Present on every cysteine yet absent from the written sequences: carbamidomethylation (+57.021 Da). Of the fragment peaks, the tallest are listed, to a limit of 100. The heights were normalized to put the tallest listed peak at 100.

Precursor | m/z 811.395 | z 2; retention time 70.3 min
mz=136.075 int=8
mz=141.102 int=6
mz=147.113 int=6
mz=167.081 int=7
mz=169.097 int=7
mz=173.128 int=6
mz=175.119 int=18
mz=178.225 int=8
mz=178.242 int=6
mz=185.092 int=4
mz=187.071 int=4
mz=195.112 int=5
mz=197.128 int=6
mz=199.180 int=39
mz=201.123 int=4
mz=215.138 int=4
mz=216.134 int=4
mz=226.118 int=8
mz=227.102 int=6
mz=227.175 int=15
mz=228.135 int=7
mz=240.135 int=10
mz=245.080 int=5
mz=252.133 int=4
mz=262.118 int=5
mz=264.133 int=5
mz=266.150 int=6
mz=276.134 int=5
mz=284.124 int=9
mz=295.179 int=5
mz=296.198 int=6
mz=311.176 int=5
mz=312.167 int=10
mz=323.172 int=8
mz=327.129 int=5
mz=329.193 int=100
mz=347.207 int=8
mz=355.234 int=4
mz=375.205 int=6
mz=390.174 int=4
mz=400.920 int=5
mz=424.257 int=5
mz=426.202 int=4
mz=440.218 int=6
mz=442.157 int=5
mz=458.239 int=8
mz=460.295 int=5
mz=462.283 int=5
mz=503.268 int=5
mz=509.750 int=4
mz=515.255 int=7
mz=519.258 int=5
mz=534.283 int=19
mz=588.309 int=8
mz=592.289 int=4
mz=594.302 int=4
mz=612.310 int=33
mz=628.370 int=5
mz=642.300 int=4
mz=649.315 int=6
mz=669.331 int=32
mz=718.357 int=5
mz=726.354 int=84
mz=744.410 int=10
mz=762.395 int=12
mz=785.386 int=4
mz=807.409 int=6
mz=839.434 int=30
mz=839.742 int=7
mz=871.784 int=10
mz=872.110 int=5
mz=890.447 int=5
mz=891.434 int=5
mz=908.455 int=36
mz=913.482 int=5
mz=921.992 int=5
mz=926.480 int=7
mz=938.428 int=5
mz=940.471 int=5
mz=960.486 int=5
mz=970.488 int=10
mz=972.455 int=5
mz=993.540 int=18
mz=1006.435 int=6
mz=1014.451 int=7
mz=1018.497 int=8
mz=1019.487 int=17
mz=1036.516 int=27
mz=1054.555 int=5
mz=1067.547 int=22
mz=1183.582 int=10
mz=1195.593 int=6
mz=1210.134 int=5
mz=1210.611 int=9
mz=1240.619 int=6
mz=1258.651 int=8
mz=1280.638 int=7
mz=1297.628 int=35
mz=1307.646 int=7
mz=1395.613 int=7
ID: LLGGFQS(ph)LGGPGEPGR
Chance of being right: 99%
Calculated mass: 1620.7661 Da
Explained intensity: 54%
Backbone bonds with an ion: 10 of 15
Source protein: Ankyrin repeat domain 34A (Ankrd34a, B2RW11)
Protein's organism: Mus musculus
Precursor neutral mass: 1620.775 Da
Ions assigned: y3+ (329.193); y8+ (726.354); a2+ (199.180); y10-H3PO4+ (908.455); y14-H3PO4+ (1297.628); y6+ (612.310); y7+ (669.331); y9+ (839.434); y11-H3PO4+ (1036.516); y1+ (175.119); b2+ (227.175); precursor-H3PO4++ (762.395); y12-H3PO4+ (1183.582); y3-NH3+ (312.167); internal PGE (284.124); y4+ (458.239); y5+ (515.255); y14+ (1395.613); internal LGG (228.135); y10+ (1006.435); y14-H3PO4++ (649.315); internal EP (227.102); internal LGGF (375.205); internal GGF (262.118); internal FQ (276.134); y6-H2O+ (594.302); internal GGFQ (390.174); internal GE (187.071)

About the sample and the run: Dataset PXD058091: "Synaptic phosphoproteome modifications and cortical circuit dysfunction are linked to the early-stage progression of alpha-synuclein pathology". Sample source (organism): Mus musculus. Experimental condition: strain: C57; material: sensorimotor cortex homogenate; treatment: monomeric alpha-synuclein (control); time: 3 months post-injection; extract: phosphopeptide enrichment (PolyMAC). The digesting enzyme was trypsin. Instrument: Orbitrap Fusion Lumos, HCD.